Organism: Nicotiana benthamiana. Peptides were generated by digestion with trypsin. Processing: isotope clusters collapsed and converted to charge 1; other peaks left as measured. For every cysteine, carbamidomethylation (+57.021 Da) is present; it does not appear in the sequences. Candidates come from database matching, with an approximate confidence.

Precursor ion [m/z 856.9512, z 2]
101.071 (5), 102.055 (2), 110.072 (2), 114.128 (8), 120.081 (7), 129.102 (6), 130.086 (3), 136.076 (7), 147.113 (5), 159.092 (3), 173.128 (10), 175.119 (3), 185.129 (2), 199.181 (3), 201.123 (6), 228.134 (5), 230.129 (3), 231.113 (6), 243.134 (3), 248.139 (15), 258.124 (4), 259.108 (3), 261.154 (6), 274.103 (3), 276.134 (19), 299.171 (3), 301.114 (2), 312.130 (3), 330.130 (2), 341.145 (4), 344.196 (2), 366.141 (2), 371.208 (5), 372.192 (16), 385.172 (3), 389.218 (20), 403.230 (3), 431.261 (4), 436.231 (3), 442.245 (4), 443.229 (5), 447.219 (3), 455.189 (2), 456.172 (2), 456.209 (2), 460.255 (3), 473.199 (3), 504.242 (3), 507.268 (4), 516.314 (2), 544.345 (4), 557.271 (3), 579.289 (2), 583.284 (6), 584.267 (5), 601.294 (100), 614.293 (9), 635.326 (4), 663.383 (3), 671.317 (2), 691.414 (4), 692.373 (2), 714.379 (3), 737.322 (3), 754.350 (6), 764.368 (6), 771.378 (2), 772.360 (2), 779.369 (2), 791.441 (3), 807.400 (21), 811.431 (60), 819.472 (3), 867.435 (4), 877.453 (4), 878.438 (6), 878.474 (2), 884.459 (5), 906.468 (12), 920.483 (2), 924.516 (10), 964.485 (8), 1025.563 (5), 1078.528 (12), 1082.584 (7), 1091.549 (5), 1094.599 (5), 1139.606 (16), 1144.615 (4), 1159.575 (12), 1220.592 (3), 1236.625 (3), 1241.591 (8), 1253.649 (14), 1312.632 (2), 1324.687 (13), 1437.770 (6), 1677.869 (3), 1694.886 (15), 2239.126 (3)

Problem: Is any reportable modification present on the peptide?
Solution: No, there is none to report.

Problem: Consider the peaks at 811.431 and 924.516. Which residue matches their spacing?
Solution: For a gap of 113.085, the match is leucine or isoleucine (L/I), with residue mass 113.084.

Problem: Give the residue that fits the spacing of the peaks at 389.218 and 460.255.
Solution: A gap of 71.037 fits alanine (A), residue mass 71.037.

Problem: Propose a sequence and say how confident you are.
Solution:
1. QFLANGGTLPLPGGENK	very strong

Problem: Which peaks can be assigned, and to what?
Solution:
m/z 147.113: y1
m/z 261.154: y2
m/z 447.219: y4
m/z 504.242: y5
m/z 601.294: y6
m/z 714.379: y7
m/z 811.431: y8
m/z 924.516: y9
m/z 1025.563: y10
m/z 1082.584: y11
m/z 1139.606: y12
m/z 1253.649: y13
m/z 1324.687: y14
m/z 1437.770: y15
m/z 276.134: b2
m/z 389.218: b3
m/z 460.255: b4
m/z 129.102: y1-H2O
m/z 130.086: y1-NH3
m/z 583.284: y6-H2O
m/z 584.267: y6-NH3
m/z 1236.625: y13-NH3
m/z 258.124: b2-H2O
m/z 259.108: b2-NH3
m/z 371.208: b3-H2O
m/z 372.192: b3-NH3
m/z 442.245: b4-H2O
m/z 443.229: b4-NH3
m/z 557.271: b5-NH3
m/z 614.293: b6-NH3
m/z 671.317: b7-NH3
m/z 771.378: b8-H2O
m/z 772.360: b8-NH3
m/z 884.459: b9-H2O
m/z 1094.599: b11-H2O
m/z 101.071: a1
m/z 248.139: a2
m/z 185.129: LA internal
m/z 299.171: LAN internal
m/z 301.114: GEN internal
m/z 341.145: PGGE internal
m/z 455.189: PGGEN internal
m/z 102.055: immonium E
m/z 120.081: immonium F

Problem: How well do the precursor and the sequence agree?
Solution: Computed m/z 856.9519, giving -0.9 ppm error.